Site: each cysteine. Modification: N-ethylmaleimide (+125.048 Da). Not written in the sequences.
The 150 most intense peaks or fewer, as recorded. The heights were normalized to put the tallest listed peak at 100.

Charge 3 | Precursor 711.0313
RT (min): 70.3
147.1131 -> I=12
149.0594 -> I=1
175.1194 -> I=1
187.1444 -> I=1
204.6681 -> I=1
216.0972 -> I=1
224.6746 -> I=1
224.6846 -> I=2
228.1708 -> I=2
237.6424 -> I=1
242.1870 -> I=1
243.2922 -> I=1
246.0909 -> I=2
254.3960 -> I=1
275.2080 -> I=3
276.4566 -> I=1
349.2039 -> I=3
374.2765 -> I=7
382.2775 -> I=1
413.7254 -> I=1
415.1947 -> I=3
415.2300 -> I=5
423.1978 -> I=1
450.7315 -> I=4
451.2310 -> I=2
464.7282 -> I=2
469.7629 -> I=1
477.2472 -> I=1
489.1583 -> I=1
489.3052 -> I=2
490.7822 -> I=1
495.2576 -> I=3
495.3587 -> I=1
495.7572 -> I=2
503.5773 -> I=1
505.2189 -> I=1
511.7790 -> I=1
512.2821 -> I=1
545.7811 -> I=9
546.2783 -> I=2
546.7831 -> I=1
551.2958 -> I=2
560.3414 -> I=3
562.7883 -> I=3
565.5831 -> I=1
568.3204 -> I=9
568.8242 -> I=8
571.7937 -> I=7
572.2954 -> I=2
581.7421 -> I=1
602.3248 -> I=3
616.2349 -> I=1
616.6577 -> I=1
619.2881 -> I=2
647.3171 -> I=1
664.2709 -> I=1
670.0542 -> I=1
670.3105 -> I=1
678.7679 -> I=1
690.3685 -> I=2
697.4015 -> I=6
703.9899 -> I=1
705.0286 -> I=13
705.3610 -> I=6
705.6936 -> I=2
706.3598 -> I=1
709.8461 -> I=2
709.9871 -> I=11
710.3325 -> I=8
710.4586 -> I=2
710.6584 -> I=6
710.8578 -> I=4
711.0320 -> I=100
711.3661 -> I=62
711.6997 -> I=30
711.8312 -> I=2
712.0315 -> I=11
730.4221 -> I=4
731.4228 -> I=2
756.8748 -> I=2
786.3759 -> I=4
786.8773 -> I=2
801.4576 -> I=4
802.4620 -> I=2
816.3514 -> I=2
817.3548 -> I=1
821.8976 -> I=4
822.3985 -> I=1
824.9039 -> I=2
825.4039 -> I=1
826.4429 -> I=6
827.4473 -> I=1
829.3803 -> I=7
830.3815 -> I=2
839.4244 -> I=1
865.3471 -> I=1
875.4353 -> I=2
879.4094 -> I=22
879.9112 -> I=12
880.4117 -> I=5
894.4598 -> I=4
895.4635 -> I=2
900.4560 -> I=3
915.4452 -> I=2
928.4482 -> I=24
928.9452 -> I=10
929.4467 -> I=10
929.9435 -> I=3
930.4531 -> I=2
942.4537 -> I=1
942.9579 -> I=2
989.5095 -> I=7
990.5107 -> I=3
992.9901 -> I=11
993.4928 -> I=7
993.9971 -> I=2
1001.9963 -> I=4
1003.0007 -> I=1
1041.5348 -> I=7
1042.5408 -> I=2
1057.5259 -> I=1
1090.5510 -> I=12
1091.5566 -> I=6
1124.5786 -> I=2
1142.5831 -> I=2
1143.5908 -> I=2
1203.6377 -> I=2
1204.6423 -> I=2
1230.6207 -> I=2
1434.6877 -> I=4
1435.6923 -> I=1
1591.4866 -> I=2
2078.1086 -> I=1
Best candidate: SQDRVEGGVITYEHADVKK
Estimated confidence: 99%
PTMs: none; Elemental formula: C91H147N27O32; Theoretical neutral mass: 2130.0705 Da; Intensity explained: 74%; Backbone bonds with an ion: 12 of 18; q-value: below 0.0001
Ions assigned: 147.1131 is y1 | 216.0972 is b2 | 228.1708 is VK internal | 275.2080 is y2 | 349.2039 is y6++ | 374.2765 is y3 | 413.7254 is y7++ | 415.1947 is b8++ | 423.1978 is HADV internal | 464.7282 is b9++ | 489.3052 is y4 | 495.2576 is y8++ | 495.7572 is y8++ M+1 | 545.7811 is y9++ | 546.2783 is y9++ M+1 | 546.7831 is y9++ M+2 | 560.3414 is y5 | 562.7883 is b11-H2O++ | 571.7937 is b11++ | 572.2954 is b11++ M+1 | 602.3248 is y10++ | 697.4015 is y6 | 705.0286 is prec-H2O+++ | 705.3610 is prec-H2O+++ M+1 | 705.6936 is prec-H2O+++ M+2 | 711.0320 is prec+++ | 711.3661 is prec+++ M+1 | 711.6997 is prec+++ M+2 | 712.0315 is prec+++ M+3 | 786.3759 is b14++ | 786.8773 is b14++ M+1 | 821.8976 is b15++ | 822.3985 is b15++ M+1 | 826.4429 is y7 | 827.4473 is y7 M+1 | 829.3803 is b8 | 830.3815 is b8 M+1 | 879.4094 is b16++ | 879.9112 is b16++ M+1 | 880.4117 is b16++ M+2 | 900.4560 is a9 | 928.4482 is b9 | 929.4467 is b9 M+1 | 930.4531 is b9 M+2 | 989.5095 is y8 | 990.5107 is y8 M+1 | 992.9901 is b18++ | 993.4928 is b18++ M+1 | 993.9971 is b18++ M+2 | 1041.5348 is b10 | 1042.5408 is b10 M+1 | 1090.5510 is y9 | 1091.5566 is y9 M+1 | 1124.5786 is b11-H2O | 1142.5831 is b11 | 1143.5908 is b11 M+1 | 1203.6377 is y10 | 1204.6423 is y10 M+1 | 1434.6877 is b13 | 1435.6923 is b13 M+1

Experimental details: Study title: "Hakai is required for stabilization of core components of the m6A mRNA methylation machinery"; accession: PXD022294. The specimen is from Drosophila melanogaster. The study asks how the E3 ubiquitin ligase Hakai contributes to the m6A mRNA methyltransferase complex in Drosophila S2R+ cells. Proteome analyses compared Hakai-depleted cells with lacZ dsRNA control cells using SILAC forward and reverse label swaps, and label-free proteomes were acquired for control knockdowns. The sample: strain: S2R+; material: cells; genotype: control knockdown (lacZ dsRNA). Enzymatic digestion was performed using trypsin. How were the spectra acquired? On Q Exactive Plus, using HCD.